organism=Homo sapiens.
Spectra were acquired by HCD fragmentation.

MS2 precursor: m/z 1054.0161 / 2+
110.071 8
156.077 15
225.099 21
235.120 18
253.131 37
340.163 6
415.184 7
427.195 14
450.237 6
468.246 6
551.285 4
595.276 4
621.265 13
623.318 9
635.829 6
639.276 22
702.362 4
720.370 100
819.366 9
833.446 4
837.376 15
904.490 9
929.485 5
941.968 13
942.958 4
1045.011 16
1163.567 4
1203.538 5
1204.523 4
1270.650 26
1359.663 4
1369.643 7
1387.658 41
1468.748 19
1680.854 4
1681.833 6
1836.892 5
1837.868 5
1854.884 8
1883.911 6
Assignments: 720.37 y7, 1387.66 b14, 253.13 y2, 1270.65 y13, 639.28 b6, 225.10 b2, 1468.75 y15, 235.12 y2-H2O, 1045.01 precursor-H2O++, 156.08 y1, 837.38 b8, 427.20 y4, 941.97 y19++, 621.27 b6-H2O, 819.37 b8-H2O, 904.49 y9, 623.32 y6, 1854.88 b19, 110.07 imm(H), 415.18 internal-PTSE, 1369.64 b14-H2O, 340.16 y3, 635.83 y13++, 468.25 internal-PPVSS, 450.24 internal-PTPPG, 1203.54 b12, 1836.89 b19-H2O, 833.45 y8, 702.36 y7-H2O, 1359.66 a14, 551.29 internal-PPGDAL
Candidate sequences: {"HSPTSEPTPPGDALPPVSSPH": "99%"}
PTMs: none | Chemical formula: C92H139N25O32 | Precursor neutral mass: 2106.018 Da